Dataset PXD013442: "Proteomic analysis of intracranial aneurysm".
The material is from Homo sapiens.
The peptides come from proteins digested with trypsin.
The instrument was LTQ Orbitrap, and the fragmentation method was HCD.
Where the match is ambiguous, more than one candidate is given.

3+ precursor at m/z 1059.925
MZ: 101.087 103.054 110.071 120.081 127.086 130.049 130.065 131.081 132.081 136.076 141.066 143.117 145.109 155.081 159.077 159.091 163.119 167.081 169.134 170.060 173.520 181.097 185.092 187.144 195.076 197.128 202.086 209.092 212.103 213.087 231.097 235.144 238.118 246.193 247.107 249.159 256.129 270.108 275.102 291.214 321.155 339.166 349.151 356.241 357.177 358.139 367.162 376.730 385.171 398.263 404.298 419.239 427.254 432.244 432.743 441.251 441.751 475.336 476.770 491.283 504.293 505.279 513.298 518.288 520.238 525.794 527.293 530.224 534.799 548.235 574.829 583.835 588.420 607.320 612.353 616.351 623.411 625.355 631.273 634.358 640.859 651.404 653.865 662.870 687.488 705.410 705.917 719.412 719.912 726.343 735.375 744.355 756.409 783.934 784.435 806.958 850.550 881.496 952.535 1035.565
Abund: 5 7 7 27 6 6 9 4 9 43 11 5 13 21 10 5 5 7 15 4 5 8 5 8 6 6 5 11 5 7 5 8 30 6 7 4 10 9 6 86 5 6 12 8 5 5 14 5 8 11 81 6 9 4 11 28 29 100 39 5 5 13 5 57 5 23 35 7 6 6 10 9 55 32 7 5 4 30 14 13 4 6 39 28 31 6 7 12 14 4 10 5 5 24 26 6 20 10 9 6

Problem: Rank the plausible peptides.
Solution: (itraq4)-PRPGVTEATITGLEPGTEYTIYVIALK(itraq4)
Probability correct: 99%

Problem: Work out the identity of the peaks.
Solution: 475.336 y3+, 291.214 y1+, 404.298 y2+, 518.288 b9-H2O++, 588.420 y4+, 136.076 imm(Y), 653.865 b12-H2O++, 476.770 b8++, 527.293 b9++, 687.488 y5+, 625.355 b11-H2O++, 238.118 int PGT-H2O, 441.751 b7++ isotope, 662.870 b12++, 441.251 b7++, 784.435 b14++ isotope, 783.934 b14++, 155.081 int PG, 850.550 y6+, 719.912 b13++ isotope, 145.109 cleaved tag, 634.358 b11++, 719.412 b13++, 141.066 int TG-H2O, 398.263 b2+, 574.829 b10-H2O++, 881.496 b7+, 159.077 int TG, 256.129 int PGT, 952.535 b8+, 583.835 b10++, 385.171 int EPGT, 213.087 int TE-H2O, 1035.565 b9-H2O+, 127.086 int PG-CO, 651.404 b5+, 548.235 int PGTEY, 231.097 int TE, 376.730 b6++, 623.411 a5+, 432.244 b7-H2O++, 131.081 int TG-CO

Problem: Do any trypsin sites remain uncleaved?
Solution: Count: 0.

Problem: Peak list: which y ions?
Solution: y1, y2, y3, y4, y5 and y6.

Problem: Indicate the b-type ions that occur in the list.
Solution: b2, b5, b6, b7, b8, b9, b10, b11, b12, b13 and b14.